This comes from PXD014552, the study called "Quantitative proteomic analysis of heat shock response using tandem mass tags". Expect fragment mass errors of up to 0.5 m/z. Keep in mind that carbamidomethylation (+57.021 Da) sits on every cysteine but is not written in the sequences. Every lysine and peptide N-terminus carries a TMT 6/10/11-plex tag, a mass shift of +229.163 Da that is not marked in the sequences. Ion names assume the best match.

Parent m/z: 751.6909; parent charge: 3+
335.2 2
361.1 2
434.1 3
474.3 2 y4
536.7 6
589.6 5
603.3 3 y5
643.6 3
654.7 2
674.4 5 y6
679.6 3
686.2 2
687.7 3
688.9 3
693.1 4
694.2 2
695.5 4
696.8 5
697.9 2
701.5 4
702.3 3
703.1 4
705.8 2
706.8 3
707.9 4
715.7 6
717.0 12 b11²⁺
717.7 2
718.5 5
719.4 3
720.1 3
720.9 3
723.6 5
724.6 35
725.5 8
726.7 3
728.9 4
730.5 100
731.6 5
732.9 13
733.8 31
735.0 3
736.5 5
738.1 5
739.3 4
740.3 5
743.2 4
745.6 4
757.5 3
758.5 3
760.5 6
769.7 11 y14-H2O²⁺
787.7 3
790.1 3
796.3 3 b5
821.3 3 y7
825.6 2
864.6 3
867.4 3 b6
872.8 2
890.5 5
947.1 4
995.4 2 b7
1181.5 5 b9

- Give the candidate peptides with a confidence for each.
  SCGYVAQADNHM[Oxidation]AELSVR [very high, 99%]